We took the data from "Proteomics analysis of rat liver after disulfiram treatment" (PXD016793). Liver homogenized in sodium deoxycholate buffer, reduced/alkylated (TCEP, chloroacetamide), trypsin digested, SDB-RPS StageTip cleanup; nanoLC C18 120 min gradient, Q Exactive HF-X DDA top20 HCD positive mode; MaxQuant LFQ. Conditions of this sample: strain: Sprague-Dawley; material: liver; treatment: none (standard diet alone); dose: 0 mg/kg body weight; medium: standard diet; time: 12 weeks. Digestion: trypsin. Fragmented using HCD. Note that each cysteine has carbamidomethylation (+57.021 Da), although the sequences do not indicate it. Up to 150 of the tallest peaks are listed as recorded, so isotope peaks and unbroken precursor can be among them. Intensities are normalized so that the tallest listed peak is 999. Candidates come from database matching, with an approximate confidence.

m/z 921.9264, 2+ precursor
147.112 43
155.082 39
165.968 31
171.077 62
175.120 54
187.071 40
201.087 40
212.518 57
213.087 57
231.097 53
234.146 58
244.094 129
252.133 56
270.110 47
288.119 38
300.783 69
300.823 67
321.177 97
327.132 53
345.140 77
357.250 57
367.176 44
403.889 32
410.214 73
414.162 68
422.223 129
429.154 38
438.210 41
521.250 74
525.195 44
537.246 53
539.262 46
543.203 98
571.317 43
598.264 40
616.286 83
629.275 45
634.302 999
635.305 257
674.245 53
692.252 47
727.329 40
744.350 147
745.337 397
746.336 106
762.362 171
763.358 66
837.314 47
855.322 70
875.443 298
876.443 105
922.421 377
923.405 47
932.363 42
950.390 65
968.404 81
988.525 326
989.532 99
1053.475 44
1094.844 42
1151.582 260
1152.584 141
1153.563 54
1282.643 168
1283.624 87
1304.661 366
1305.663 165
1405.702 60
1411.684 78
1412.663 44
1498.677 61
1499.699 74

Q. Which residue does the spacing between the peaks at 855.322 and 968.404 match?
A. The residue matching the gap of 113.082 is leucine or isoleucine (L/I), residue mass 113.084.

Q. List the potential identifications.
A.
1) GGETSEMYLIQPDTSSK, probability 99%

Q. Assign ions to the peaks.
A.
ion	m/z
y1	147.112
internal GE	187.071
internal PD	213.087
internal ET	231.097
y2	234.146
b3	244.094
internal GET-H2O	270.110
internal GET	288.119
y3	321.177
b4-H2O	327.132
b4	345.140
b5-H2O	414.162
y4	422.223
y5	537.246
b6-H2O	543.203
y6-H2O	616.286
y6	634.302
y6 M+1	635.305
b7-H2O	674.245
b7	692.252
y7-H2O	744.350
y7-NH3	745.337
y7-NH3 M+1	746.336
y7	762.362
b8-H2O	837.314
b8	855.322
y8	875.443
y8 M+1	876.443
b9-H2O	950.390
b9	968.404
y9	988.525
y9 M+1	989.532
y10	1151.582
y10 M+1	1152.584
y11	1282.643
y12	1411.684

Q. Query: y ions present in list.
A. y1, y2, y3, y4, y5, y6, y7, y8, y9, y10, y11 and y12.

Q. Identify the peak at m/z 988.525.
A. The peak at m/z 988.525 is the ion y9, which here means the last 9 residues (LIQPDTSSK), charge 1+.